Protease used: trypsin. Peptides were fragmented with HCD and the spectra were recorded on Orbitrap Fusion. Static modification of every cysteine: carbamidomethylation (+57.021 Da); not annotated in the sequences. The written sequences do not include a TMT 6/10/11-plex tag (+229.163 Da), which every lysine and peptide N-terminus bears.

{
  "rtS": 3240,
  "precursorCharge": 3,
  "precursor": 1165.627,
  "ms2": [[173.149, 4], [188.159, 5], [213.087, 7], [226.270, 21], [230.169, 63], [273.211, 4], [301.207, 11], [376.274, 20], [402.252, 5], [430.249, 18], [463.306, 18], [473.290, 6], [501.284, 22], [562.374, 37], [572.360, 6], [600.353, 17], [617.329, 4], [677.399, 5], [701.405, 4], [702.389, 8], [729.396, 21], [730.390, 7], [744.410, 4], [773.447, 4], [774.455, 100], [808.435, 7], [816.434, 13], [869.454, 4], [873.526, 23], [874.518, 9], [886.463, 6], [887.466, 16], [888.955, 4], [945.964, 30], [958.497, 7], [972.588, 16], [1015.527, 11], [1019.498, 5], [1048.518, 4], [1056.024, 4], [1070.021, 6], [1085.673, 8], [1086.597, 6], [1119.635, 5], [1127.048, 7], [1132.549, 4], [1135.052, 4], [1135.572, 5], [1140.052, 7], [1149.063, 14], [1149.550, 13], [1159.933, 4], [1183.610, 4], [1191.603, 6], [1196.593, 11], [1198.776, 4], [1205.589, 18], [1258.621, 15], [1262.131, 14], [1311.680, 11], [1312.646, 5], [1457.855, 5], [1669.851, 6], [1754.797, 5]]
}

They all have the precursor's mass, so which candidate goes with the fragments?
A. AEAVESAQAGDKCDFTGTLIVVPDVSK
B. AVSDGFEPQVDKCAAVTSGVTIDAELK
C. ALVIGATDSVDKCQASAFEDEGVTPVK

A fits best.

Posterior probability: 99%
Ions assigned:
| m/z | ion |
|---|---|
| 213.09 | int. PD |
| 230.17 | intact tag |
| 273.21 | a1 |
| 301.21 | b1 |
| 376.27 | y1 |
| 402.25 | a2 |
| 430.25 | b2 |
| 463.31 | y2 |
| 473.29 | a3 |
| 501.28 | b3 |
| 562.37 | y3 |
| 572.36 | a4 |
| 600.35 | b4 |
| 677.40 | y4 |
| 701.41 | a5 |
| 729.40 | b5 |
| 774.46 | y5 |
| 808.44 | b12++ |
| 816.43 | b6 |
| 869.45 | b7-H2O |
| 873.53 | y6 |
| 887.47 | b7 |
| 945.96 | b14++ |
| 972.59 | y7 |
| 1015.53 | b8 |
| 1019.50 | b15++ |
| 1070.02 | b16++ |
| 1085.67 | y8 |
| 1140.05 | b18-H2O++ |
| 1149.06 | b18++ |
| 1159.93 | p-NH3+++ |
| 1196.59 | b19-H2O++ |
| 1205.59 | b19++ |
| 1258.62 | b11 |
| 1262.13 | b20++ |
| 1311.68 | b21++ |
| 1457.86 | y12 |